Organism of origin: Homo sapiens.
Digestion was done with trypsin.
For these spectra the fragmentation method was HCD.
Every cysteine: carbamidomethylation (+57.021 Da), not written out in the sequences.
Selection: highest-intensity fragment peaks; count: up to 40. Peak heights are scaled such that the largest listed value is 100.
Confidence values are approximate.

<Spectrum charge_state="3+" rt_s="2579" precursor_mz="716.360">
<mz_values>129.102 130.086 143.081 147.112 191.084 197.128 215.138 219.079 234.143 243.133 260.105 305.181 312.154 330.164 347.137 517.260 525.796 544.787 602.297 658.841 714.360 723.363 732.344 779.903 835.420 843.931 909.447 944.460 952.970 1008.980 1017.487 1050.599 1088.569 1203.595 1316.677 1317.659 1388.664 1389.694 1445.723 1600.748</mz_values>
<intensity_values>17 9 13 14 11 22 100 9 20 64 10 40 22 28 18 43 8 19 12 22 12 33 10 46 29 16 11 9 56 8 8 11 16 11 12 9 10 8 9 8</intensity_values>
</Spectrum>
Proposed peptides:
* LESMQLELDSLRSQPDASK [0.99]
Modifications: none; Cleavages seen: 14 of 18; Neutral mass: 2146.058 Da
What each peak is: y1-18 = 129.10 | y1-17 = 130.09 | y1 = 147.11 | internal SM-28 = 191.08 | a2 = 215.14 | internal SM = 219.08 | y2 = 234.14 | b2 = 243.13 | internal MQ = 260.11 | y3 = 305.18 | b3-18 = 312.15 | b3 = 330.16 | internal SMQ = 347.14 | y5 = 517.26 | y10^2 = 544.79 | y11^2 = 602.30 | y12^2 = 658.84 | y13-18^2 = 714.36 | y13^2 = 723.36 | y7 = 732.34 | y14^2 = 779.90 | y15-17^2 = 835.42 | y15^2 = 843.93 | y16^2 = 909.45 | b8 = 944.46 | y17^2 = 952.97 | y18-17^2 = 1008.98 | y18^2 = 1017.49 | y10 = 1088.57 | y11 = 1203.60 | y12 = 1316.68 | y13 = 1445.72